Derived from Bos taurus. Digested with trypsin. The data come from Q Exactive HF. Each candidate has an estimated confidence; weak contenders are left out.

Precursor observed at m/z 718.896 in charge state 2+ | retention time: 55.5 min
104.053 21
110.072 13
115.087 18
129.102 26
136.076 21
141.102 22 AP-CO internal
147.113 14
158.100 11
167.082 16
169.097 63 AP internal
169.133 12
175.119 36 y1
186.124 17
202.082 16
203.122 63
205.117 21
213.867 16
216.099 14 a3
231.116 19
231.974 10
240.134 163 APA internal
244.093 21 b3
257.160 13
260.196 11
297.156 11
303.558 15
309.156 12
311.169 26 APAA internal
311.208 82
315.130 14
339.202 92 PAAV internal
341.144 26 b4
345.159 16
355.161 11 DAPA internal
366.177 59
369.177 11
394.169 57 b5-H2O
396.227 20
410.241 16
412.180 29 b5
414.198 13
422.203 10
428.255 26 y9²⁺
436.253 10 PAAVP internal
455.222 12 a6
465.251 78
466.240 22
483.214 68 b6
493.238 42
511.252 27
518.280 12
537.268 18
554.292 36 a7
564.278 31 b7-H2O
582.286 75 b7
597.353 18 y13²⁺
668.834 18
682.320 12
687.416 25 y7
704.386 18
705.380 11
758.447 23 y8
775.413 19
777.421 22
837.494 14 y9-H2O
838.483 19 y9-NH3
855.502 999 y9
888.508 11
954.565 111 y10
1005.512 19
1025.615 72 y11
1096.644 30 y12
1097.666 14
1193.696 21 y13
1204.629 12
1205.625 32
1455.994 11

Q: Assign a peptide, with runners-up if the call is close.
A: GDAPAAVPAGGVSVLR
Probability: 99%

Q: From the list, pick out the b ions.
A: b3, b4, b5, b6 and b7.

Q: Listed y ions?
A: y1, y7, y8, y9, y10, y11, y12 and y13.

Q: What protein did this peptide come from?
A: Kelch repeat and BTB domain containing 11 (KBTBD11, E1BF13), residues 525 to 540.

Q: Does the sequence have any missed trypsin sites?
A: Zero.